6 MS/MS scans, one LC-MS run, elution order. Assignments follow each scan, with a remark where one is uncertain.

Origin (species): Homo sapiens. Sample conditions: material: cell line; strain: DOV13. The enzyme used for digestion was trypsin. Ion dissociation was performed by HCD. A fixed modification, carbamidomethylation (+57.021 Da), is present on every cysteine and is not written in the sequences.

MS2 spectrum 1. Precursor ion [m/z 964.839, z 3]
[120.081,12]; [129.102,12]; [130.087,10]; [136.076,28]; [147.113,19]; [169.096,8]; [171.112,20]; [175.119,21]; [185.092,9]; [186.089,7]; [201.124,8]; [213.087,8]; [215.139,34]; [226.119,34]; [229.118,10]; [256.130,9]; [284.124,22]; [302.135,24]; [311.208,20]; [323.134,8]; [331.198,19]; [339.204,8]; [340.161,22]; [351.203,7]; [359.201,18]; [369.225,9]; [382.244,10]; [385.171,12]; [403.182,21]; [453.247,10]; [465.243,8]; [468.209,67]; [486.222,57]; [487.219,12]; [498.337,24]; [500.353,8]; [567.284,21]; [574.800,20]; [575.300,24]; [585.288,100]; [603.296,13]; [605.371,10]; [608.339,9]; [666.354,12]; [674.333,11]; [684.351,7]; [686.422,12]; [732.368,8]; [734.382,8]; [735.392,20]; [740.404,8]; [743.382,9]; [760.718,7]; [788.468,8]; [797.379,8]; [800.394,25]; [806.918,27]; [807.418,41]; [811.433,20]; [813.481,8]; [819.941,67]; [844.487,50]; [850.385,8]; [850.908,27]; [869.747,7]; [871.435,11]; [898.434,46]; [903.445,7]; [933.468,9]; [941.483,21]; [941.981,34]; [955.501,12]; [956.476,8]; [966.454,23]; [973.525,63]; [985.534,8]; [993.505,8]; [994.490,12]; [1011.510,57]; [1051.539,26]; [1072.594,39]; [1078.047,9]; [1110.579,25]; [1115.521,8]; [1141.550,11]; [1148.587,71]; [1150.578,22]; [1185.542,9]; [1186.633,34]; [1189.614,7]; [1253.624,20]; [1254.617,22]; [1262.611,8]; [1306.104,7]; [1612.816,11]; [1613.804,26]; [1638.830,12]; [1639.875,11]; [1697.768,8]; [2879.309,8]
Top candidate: EIPTN(+0.98)KQEAEIPGANLNVEGTSTPLLR
Certainty: more likely than not, 80%
Peaks accounted for: 175.119 [y1] | 498.337 [y4] | 686.422 [y6] | 844.487 [y8] | 973.525 [y9] | 1072.594 [y10] | 1186.633 [y11] | 819.941 [y16^2] | 684.351 [b6] | 1141.550 [b10] | 1254.617 [b11] | 797.379 [b15^2] | 734.382 [y14-17^2] | 811.433 [y16-17^2] | 666.354 [b6-18] | 994.490 [b9-18] | 215.139 [a2] | 226.119 [int PGA] | 339.204 [int IPGA] | 340.161 [int PGAN] | 453.247 [int PGANL] | 567.284 [int PGANLN]

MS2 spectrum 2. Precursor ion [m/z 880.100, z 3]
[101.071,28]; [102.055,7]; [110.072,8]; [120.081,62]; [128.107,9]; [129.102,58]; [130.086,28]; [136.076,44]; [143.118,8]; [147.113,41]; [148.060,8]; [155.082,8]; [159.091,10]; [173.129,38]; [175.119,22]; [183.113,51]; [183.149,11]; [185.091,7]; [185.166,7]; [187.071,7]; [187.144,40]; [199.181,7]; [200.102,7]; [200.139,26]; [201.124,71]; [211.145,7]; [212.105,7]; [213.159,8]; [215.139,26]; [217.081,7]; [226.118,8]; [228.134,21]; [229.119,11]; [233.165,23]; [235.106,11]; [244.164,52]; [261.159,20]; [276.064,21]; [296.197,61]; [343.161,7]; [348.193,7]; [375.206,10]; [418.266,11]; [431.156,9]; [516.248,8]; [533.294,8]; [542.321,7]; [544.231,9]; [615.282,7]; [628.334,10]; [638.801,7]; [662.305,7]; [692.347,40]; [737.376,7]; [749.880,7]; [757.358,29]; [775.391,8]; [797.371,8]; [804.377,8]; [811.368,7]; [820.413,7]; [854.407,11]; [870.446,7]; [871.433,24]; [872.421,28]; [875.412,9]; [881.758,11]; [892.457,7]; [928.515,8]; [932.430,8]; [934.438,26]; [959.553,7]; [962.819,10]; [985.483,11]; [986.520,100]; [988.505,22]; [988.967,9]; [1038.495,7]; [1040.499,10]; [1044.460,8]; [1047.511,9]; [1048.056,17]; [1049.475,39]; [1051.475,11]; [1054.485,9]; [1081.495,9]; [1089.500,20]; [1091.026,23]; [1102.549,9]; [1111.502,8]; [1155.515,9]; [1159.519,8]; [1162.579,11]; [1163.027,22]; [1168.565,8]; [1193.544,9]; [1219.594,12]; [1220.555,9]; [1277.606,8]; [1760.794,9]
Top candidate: VTLFSDSKPLGSEDIDNQGLM(+15.99)MPK
Certainty: highly likely, 95%
Peaks accounted for: 147.113 [y1] | 244.164 [y2] | 375.206 [y3] | 692.347 [y6] | 820.413 [y7] | 934.438 [y8] | 1049.475 [y9] | 1162.579 [y10] | 1277.606 [y11] | 1760.794 [y16] | 1089.500 [y20^2] | 1163.027 [y21^2] | 1219.594 [y22^2] | 201.124 [b2] | 129.102 [y1-18] | 130.086 [y1-17] | 870.446 [y8-64] | 985.483 [y9-64] | 183.113 [b2-18] | 296.197 [b3-18] | 173.129 [a2] | 343.161 [int IDN] | 348.193 [int LFS] | 101.071 [immonium Q] | 102.055 [immonium E] | 120.081 [immonium F]

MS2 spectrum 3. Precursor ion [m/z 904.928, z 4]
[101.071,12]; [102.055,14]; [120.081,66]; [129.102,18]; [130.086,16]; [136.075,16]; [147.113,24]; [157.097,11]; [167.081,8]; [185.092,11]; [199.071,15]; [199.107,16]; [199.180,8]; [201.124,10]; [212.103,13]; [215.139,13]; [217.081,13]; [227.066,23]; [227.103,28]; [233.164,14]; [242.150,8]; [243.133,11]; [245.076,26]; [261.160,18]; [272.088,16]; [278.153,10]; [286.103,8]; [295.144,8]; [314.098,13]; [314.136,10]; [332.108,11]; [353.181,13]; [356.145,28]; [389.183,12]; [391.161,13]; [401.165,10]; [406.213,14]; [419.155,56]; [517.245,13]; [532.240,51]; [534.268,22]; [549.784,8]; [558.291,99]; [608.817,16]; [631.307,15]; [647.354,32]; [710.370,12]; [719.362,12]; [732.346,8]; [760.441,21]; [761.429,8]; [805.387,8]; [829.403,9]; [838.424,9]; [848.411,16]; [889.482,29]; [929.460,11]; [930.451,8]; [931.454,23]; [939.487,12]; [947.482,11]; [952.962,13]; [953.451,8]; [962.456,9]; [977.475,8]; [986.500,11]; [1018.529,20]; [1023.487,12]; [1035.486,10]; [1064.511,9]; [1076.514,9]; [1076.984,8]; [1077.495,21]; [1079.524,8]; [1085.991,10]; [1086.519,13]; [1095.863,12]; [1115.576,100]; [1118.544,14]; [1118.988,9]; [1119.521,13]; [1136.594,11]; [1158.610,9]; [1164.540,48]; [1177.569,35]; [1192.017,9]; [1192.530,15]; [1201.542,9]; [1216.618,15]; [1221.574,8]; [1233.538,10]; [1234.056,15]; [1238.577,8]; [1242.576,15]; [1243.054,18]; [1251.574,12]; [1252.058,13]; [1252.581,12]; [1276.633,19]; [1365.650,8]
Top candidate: EDSPSESTGNGPPHLAHPNLDTFTPEELLQQMK
Certainty: highly likely, 90%
Peaks accounted for: 147.113 [y1] | 278.153 [y2] | 406.213 [y3] | 534.268 [y4] | 647.354 [y5] | 760.441 [y6] | 889.482 [y7] | 1018.529 [y8] | 1115.576 [y9] | 558.291 [y9^2] | 1216.618 [y10] | 608.817 [y10^2] | 1095.863 [y30^3] | 245.076 [b2] | 332.108 [b3] | 1076.984 [b21^2] | 1251.574 [b24^2] | 129.102 [y1-18] | 130.086 [y1-17] | 389.183 [y3-17] | 517.245 [y4-17] | 549.784 [y9-17^2] | 838.424 [y14-17^2] | 227.066 [b2-18] | 314.098 [b3-18] | 1118.988 [b22-17^2] | 1192.017 [b23-18^2] | 1192.530 [b23-17^2] | 1242.576 [b24-18^2] | 1243.054 [b24-17^2] | 102.055 [a1] | 217.081 [a2] | 157.097 [int SP-28] | 167.081 [int SP-18] | 185.092 [int SP] | 199.107 [int TP] | 212.103 [int PN] | 215.139 [int EL-28] | 227.103 [int PE] | 242.150 [int LQ] | 243.133 [int EL] | 314.136 [int PSE] | 356.145 [int PEE] | 401.165 [int SPSE] | 710.370 [int PEELLQ] | 101.071 [immonium Q] | 120.081 [immonium F]

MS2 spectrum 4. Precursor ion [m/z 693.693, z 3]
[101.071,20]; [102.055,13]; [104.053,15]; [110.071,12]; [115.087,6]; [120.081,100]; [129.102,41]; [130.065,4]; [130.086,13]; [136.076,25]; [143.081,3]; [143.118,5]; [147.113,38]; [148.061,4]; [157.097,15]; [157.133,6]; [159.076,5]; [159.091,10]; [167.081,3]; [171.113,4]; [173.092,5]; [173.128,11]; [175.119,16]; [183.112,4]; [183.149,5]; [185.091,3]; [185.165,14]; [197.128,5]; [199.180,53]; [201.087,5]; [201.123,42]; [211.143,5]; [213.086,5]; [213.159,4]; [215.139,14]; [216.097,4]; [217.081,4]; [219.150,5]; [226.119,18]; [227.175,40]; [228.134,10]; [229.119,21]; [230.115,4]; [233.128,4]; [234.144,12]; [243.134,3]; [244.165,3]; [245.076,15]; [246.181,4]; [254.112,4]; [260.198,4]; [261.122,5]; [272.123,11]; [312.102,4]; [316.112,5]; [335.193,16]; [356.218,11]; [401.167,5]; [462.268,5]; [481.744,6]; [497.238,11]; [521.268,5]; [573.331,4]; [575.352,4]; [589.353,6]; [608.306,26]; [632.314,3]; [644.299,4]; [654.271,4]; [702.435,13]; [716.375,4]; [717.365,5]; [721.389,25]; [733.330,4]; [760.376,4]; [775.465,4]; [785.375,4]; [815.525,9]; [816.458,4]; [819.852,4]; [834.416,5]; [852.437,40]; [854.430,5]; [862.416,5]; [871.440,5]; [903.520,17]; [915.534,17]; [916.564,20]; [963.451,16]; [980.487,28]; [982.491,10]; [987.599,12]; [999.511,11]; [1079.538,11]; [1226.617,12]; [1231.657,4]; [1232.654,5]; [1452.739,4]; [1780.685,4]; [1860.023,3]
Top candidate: LLEPSSPQFVQMLSWTSK with an M+1 precursor
Certainty: highly likely, 90%
Peaks accounted for: 147.113 [y1] | 234.144 [y2] | 335.193 [y3] | 521.268 [y4] | 608.306 [y5] | 721.389 [y6] | 980.487 [y8] | 1226.617 [y10] | 227.175 [b2] | 356.218 [b3] | 852.437 [b8] | 999.511 [b9] | 129.102 [y1-18] | 130.086 [y1-17] | 834.416 [y7-18] | 963.451 [y8-17] | 481.744 [y8-18^2] | 717.365 [y12-18^2] | 982.491 [b9-17] | 1452.739 [b13-18] | 199.180 [a2] | 157.097 [int PS-28] | 167.081 [int PS-18] | 173.128 [int LS-28] | 183.112 [int LS-18] | 185.091 [int PS] | 201.123 [int LS] | 215.139 [int LE-28] | 226.119 [int PQ] | 228.134 [int VQ] | 243.134 [int LE] | 254.112 [int PSS-18] | 272.123 [int PSS] | 401.167 [int EPSS] | 497.238 [int PSSPQ] | 644.299 [int PSSPQF] | 101.071 [immonium Q] | 102.055 [immonium E] | 104.053 [immonium M] | 120.081 [immonium F] | 159.091 [immonium W]

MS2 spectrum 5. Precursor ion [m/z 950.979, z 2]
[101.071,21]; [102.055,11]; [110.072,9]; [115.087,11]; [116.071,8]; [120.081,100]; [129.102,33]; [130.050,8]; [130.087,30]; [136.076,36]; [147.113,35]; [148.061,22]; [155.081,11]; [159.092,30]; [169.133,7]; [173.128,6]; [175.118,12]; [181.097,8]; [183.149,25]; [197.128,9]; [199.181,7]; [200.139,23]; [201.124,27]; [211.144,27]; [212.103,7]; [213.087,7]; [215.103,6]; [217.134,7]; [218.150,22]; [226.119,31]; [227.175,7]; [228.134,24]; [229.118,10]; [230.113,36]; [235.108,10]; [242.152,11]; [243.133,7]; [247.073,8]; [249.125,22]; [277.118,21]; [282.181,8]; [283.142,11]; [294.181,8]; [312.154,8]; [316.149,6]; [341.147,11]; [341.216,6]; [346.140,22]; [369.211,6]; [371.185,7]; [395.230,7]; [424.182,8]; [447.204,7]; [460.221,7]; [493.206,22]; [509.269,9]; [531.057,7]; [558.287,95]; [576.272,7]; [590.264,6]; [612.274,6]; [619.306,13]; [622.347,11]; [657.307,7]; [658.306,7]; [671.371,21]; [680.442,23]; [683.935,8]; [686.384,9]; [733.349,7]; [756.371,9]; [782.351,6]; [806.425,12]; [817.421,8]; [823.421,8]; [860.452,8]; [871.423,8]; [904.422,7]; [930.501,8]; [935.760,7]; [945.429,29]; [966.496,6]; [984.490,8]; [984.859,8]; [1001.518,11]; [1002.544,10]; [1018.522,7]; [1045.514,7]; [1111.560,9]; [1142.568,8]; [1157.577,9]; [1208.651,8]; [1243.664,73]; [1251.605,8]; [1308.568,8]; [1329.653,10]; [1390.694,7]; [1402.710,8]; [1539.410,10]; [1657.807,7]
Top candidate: EFSFFPQSFILPQDAK
Certainty: highly likely, 90%
Peaks accounted for: 147.113 [y1] | 218.150 [y2] | 558.287 [y5] | 671.371 [y6] | 1243.664 [y11] | 277.118 [b2] | 129.102 [y1-18] | 130.087 [y1-17] | 200.139 [y2-18] | 201.124 [y2-17] | 316.149 [y3-17] | 346.140 [b3-18] | 493.206 [b4-18] | 102.055 [a1] | 249.125 [a2] | 341.147 [int PQD] | 460.221 [int FPQS] | 686.384 [int PQSFIL] | 101.071 [immonium Q] | 120.081 [immonium F]

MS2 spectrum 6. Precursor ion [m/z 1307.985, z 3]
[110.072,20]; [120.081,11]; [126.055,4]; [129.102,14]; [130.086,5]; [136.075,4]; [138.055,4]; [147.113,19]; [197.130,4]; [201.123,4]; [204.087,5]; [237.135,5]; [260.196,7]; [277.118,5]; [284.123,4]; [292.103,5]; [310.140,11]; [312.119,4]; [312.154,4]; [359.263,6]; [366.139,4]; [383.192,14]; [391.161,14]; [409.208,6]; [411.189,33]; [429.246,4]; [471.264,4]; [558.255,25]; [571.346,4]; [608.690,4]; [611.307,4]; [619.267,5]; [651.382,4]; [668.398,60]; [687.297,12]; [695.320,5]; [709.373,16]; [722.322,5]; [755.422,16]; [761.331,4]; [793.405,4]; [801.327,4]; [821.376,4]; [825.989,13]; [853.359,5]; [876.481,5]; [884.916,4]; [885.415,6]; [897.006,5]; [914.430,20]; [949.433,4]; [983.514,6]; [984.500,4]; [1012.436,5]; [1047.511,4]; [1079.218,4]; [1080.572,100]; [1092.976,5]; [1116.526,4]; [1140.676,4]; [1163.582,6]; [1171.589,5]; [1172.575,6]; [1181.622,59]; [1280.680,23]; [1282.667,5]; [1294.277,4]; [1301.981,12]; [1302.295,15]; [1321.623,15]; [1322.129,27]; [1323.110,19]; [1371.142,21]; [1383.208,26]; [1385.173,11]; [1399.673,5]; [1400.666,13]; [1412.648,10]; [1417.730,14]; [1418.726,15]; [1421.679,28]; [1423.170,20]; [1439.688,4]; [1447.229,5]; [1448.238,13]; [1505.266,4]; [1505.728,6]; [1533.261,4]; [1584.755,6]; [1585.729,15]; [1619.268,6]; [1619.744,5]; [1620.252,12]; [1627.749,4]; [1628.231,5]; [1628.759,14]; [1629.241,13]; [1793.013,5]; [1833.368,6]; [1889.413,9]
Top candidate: (-17.03)-QEAVFENLDKPGETQVISYEMLHVTPPMSPPDVLK
Certainty: almost certain, 99%
Peaks accounted for: 147.113 [y1] | 260.196 [y2] | 359.263 [y3] | 571.346 [y5] | 668.398 [y6] | 755.422 [y7] | 983.514 [y9] | 1080.572 [y10] | 1181.622 [y11] | 1280.680 [y12] | 1417.730 [y13] | 709.373 [y13^2] | 1383.208 [y25^2] | 1447.229 [y26^2] | 312.119 [b3] | 411.189 [b4] | 558.255 [b5] | 687.297 [b6] | 801.327 [b7] | 914.430 [b8] | 884.916 [b16^2] | 1321.623 [b23^2] | 1371.142 [b24^2] | 1421.679 [b25^2] | 1627.749 [b29^2] | 129.102 [y1-18] | 130.086 [y1-17] | 651.382 [y6-17] | 1012.436 [b9-17] | 1619.268 [b29-17^2] | 284.123 [a3] | 383.192 [a4] | 1301.981 [prec-18^3] | 1302.295 [prec-17^3] | 201.123 [int IS] | 237.135 [int HV] | 277.118 [int FE] | 310.140 [int PPD] | 312.154 [int PDV] | 391.161 [int FEN] | 409.208 [int PPDV] | 110.072 [immonium H] | 120.081 [immonium F] | 136.075 [immonium Y] | 885.415 [b16^2 13C] | 1322.129 [b23^2 13C] | 1418.726 [y13 13C]